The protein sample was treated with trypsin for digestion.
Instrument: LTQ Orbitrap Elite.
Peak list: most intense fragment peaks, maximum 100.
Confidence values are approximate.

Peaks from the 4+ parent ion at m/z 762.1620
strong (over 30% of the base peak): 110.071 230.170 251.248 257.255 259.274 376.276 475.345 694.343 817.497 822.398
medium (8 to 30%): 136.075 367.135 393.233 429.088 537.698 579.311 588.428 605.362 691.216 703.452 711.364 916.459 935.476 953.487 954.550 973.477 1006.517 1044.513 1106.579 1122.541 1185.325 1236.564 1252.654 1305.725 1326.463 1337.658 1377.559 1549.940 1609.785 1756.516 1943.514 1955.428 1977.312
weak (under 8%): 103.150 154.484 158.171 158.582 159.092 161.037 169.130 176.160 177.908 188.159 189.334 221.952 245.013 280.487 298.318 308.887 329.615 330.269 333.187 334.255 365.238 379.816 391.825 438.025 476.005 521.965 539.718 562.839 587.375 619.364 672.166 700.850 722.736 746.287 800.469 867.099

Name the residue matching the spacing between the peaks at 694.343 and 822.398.
The two peaks differ by 128.055; this matches glutamine (Q), residue mass 128.059.

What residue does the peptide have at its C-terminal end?
Lysine, i.e. K.

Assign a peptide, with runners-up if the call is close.
(+229.16)-YWDQLADDEK(+229.16)QQLHNDLVK(+229.16)
Confidence in the match: confident

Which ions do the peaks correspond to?
110.071 immonium H; 136.075 immonium Y; 159.092 immonium W; 230.170 tag ion; 365.238 a1; 367.135 int HND; 376.276 y1; 393.233 b1; 475.345 y2; 579.311 b2; 588.428 y3; 694.343 b3; 703.452 y4; 800.469 y5-NH3; 817.497 y5; 822.398 b4; 935.476 b5; 954.550 y6; 1006.517 b6; 1236.564 b8

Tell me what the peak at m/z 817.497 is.
Ion y5 is the peak at m/z 817.497: the last 5 residues (NDLVK), charge 1+.

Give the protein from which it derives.
UDP-N-acetylglucosamine diphosphorylase (MGAL_10B049153, A0A8B6DNN5), residues 21 to 39.

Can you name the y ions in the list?
y1, y2, y3, y4, y5 and y6.

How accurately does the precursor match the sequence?
We calculate m/z 762.1617, so the error is +0.4 ppm.